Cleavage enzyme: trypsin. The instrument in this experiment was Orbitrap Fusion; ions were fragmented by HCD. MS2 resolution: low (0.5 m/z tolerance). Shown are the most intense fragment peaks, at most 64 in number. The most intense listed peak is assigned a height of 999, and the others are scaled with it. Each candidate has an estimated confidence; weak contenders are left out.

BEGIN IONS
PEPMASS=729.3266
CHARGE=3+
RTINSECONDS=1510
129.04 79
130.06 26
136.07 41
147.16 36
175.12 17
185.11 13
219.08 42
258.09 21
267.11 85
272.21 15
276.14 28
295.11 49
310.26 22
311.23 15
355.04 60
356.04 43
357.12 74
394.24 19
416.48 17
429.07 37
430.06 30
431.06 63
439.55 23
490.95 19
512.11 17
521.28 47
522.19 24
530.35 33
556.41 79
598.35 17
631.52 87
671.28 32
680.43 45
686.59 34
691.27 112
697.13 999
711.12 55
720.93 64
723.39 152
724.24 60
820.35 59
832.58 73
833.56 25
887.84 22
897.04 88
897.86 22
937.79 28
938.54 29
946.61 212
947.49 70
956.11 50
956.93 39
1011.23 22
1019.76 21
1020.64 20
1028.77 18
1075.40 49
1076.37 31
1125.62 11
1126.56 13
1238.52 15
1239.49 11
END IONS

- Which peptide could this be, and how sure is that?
  YMVENHGEDYKAMARDEK (0.99)

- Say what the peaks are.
  129.04 y1-H2O+, 147.16 y1+, 258.09 y2-H2O+, 267.11 a2+, 276.14 y2+, 295.11 b2+, 556.41 y9++, 631.52 y16+++, 723.39 p-H2O+++, 832.58 y14++, 897.04 y15++, 946.61 y16++, 956.11 b16++, 1075.40 b9+, 1076.37 b9+ 13C, 1238.52 b10+, 1239.49 b10+ 13C

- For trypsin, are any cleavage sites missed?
  2 found, after K11 and R15.

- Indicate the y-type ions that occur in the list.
  y1, y2, y9, y14, y15 and y16.